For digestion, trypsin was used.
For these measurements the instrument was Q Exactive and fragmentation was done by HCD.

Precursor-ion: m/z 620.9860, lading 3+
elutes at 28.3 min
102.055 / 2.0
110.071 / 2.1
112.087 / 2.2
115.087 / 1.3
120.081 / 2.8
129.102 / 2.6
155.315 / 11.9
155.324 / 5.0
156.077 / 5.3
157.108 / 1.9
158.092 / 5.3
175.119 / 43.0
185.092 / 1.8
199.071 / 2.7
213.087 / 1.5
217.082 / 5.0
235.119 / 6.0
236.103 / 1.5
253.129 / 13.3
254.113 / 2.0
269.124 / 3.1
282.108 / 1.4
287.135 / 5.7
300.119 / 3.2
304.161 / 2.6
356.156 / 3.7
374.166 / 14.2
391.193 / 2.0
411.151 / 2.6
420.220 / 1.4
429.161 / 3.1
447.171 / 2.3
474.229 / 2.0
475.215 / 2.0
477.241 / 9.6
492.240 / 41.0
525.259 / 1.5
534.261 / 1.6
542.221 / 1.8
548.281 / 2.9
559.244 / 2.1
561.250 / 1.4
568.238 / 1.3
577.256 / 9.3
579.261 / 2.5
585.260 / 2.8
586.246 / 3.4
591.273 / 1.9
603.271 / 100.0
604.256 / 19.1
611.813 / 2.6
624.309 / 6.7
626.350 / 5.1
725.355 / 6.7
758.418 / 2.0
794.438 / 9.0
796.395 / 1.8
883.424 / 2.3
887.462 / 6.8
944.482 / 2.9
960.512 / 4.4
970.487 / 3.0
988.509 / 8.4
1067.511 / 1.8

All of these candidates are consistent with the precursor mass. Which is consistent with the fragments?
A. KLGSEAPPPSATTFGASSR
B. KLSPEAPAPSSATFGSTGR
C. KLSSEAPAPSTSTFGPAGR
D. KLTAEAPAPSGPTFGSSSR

KLSPEAPAPSSATFGSTGR, labeled B.

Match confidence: confident, 99%
Fragment ions:
| m/z | ion |
|---|---|
| 175.12 | y1 |
| 420.22 | y4 |
| 477.24 | y5 |
| 624.31 | y6 |
| 725.36 | y7 |
| 796.40 | y8 |
| 883.42 | y9 |
| 1067.51 | y11 |
| 534.26 | y11(2+) |
| 626.35 | b6 |
| 794.44 | b8 |
| 157.11 | y1-H2O |
| 158.09 | y1-NH3 |
| 525.26 | y11-H2O(2+) |
| 960.51 | b10-H2O |
| 591.27 | internal PSSATF |
| 102.06 | immonium E |
| 112.09 | immonium R-NH3 |
| 120.08 | immonium F |